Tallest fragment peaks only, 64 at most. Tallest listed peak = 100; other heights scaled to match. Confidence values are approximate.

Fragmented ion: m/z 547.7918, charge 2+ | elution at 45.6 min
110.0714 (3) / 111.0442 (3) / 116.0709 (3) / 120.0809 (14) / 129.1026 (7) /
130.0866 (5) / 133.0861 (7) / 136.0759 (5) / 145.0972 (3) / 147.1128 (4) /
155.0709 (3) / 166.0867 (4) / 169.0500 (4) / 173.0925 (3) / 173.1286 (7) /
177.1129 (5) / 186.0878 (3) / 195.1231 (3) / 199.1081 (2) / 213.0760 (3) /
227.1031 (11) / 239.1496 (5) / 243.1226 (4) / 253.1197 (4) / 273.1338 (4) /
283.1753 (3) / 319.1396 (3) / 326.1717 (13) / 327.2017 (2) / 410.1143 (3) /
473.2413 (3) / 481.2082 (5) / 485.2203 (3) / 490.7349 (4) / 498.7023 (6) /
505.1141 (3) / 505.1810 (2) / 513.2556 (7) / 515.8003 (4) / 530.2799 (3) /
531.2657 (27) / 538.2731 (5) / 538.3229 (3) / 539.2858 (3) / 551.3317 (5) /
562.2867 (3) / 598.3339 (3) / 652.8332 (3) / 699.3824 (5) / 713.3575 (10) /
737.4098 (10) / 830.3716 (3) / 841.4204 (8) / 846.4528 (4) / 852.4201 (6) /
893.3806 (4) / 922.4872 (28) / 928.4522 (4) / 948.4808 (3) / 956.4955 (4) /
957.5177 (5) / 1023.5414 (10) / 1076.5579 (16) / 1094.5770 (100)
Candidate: ATGQWTRFK [99%]
Chemical formula: C50H75N15O13; Monoisotopic mass: 1093.5669 Da; Intensity explained: 43%; Bond coverage: 5 of 8; From protein: Negative elongation factor A (NELFA, Q9H3P2); Neutral mass: 1093.569 Da; Residues whose order the peaks leave open: G3-Q4, T6-F8
Peak labels:
1094.5770 → precursor
922.4872 → y7
120.0809 → immonium F
1023.5414 → y8
737.4098 → y5
129.1026 → y1-H2O
130.0866 → y1-NH3
551.3317 → y4
147.1128 → y1
173.0925 → b2
948.4808 → b8
145.0972 → a2
539.2858 → precursor-NH3 2+
Probable second peptide in the scan: RIVNDDQSF (2+), giving y1 166.0867, y2 253.1197, b5 598.3339, b6 713.3575, b7 841.4204, b8 928.4522

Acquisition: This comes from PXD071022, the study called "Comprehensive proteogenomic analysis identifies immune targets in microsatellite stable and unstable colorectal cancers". The analysed material came from Homo sapiens. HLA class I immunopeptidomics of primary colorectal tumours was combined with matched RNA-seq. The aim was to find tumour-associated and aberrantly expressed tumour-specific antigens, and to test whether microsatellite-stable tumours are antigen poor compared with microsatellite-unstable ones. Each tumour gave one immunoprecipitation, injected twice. The sample: material: primary tumor tissue (colon); clinical group: gastrointestinal stromal tumor; extract: HLA class I peptides (W6/32 immunoprecipitation). The peptides were analyzed without enzymatic digestion. Note that the instrument was Orbitrap Ascend.